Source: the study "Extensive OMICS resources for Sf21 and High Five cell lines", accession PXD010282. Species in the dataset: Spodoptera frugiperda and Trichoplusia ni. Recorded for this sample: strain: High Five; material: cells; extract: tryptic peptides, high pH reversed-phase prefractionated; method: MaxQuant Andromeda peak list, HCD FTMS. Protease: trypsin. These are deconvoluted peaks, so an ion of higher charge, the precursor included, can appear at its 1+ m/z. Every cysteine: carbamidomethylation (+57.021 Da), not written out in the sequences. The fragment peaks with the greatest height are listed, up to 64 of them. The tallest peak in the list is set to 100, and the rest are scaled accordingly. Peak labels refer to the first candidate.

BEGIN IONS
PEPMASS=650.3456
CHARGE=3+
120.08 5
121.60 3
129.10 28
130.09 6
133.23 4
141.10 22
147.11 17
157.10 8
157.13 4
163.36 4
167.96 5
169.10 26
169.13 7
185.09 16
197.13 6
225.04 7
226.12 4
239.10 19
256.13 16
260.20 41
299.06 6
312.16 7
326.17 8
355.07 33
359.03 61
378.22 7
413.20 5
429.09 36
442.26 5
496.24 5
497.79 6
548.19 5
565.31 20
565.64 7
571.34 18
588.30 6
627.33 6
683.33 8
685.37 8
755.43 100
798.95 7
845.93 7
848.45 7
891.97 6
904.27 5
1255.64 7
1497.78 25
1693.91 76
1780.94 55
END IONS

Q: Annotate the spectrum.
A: {"y1 +K": 147.11, "y2 +L": 260.20, "y5 +PVD": 571.34, "y7 +PS": 755.43, "y7^2": 378.22, "y8^2 +K": 442.26, "y11 +EDQ": 1255.64, "y13 +EL": 1497.78, "y15 +PV": 1693.91, "y15^3": 565.31, "y16 +S": 1780.94, "b2 +AP": 169.10, "b3 +S": 256.13, "y1-H2O": 129.10, "y1-NH3": 130.09, "y9-NH3^2": 497.79, "a2": 141.10, "int(PS-CO)": 157.10, "int(PV-CO)": 169.13, "int(PS)": 185.09, "int(PV)": 197.13, "int(PVD)": 312.16, "int(PVE)": 326.17, "int(SPVE)": 413.20, "int(PSPVD)": 496.24, "int(PVELED)": 683.33}

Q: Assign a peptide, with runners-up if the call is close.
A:
  APSPVELEDQKPSPVDLK [firm]